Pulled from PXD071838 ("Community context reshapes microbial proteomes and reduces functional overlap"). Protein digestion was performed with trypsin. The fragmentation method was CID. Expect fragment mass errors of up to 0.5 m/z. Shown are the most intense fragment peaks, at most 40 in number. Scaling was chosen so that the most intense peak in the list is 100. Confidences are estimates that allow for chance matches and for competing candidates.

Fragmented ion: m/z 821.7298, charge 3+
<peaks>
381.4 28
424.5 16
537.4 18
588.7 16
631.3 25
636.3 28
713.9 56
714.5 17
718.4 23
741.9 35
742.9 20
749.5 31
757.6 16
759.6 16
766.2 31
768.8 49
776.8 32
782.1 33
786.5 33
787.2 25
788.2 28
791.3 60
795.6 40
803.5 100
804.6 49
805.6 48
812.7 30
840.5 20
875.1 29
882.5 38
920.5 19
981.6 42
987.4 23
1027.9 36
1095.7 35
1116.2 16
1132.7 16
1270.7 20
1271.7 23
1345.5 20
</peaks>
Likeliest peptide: YDKEYSGANPAATNVSGEYIVSK
ID confidence: probable
Modified residues: none | Mass error: +3.0 ppm | From protein: Listeria/Bacterioides repeat-containing protein (SAMN02745229_03511, A0A1M6DFM6) | Precursor neutral mass: 2462.168 Da | Order taken from the database: Y1-S6, G7-N9, P10-T13, G17-K23
Assigned peaks:
b(15)++ 791.3
y(9) 981.6
y(7) 795.6
y(8) 882.5
y(10) 1095.7
b(14)++ 741.9
b(6) 786.5
y(14)++ 718.4